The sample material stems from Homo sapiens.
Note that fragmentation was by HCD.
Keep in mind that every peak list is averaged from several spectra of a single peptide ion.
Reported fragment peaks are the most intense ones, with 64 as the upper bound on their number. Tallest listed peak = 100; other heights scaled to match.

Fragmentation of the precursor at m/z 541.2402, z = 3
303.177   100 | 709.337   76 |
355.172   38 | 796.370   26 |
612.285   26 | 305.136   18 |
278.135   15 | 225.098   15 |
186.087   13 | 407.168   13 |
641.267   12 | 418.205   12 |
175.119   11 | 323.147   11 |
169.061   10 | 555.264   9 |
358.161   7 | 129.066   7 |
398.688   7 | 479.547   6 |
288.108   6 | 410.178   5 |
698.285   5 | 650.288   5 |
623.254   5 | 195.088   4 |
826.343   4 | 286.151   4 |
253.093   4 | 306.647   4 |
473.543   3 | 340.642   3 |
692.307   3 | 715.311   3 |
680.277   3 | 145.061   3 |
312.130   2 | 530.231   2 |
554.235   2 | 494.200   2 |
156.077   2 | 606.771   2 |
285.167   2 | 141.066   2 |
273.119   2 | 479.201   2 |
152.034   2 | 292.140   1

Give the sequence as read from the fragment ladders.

With m/z 541.2402 and charge 3+, the precursor has a neutral mass of 1620.699 Da.

y series, C-terminal residue first, counted from water plus a proton (19.018):
y1 175.119: +156.101 = R
y2 303.177: +128.058 = Q
y3 418.205: +115.028 = D
y4 555.264: +137.059 = H
y5 612.285: +57.021 = G
y6 709.337: +97.052 = P
y7 796.370: +87.033 = S
What is left from the last y ion to MH+: 825.34 = a stretch of undetermined residues

b ladder, read from the N-terminal end, beginning with a proton (1.007):
b2 186.087: +185.080 = possibly A + N, or G + Q
b3 323.147: +137.060 = H
b4 410.178: +87.031 = S
b6 554.235: +144.057 = possibly G + S
b7 641.267: +87.032 = S
b8 698.285: +57.018 = G
b9 826.343: +128.058 = Q

From these steps alone: {185.080}HS{144.057}SGQSPGHDQR.

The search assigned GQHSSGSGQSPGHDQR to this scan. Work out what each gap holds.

185.080: GQ, 185.080 by calculation
144.057: SG, 144.053 by calculation
Peptide mass: 1620.699 Da (calculated).

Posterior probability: 99%
Fragment assignments: internal SG at 145.061 | b2-NH3 at 169.061 | y1 at 175.119 | b2 at 186.087 | internal GH at 195.088 | internal HS at 225.098 | internal HD at 253.093 | internal SGQ at 273.119 | y4++ at 278.135 | y2-H2O at 285.167 | y2-NH3 at 286.151 | internal PGH at 292.140 | y2 at 303.177 | b3-H2O at 305.136 | y5++ at 306.647 | b7-H2O++ at 312.130 | b3 at 323.147 | b8-H2O++ at 340.642 | y6++ at 355.172 | y7++ at 398.688 | internal PGHD at 407.168 | b4 at 410.178 | y3 at 418.205 | b5-H2O at 479.201 | y14+++ at 479.547 | b6 at 554.235 | y4 at 555.264 | y12++ at 606.771 | y5 at 612.285 | b7-H2O at 623.254 | b7 at 641.267 | y13++ at 650.288 | b8-H2O at 680.277 | y6-NH3 at 692.307 | b8 at 698.285 | y6 at 709.337 | y7 at 796.370 | b9 at 826.343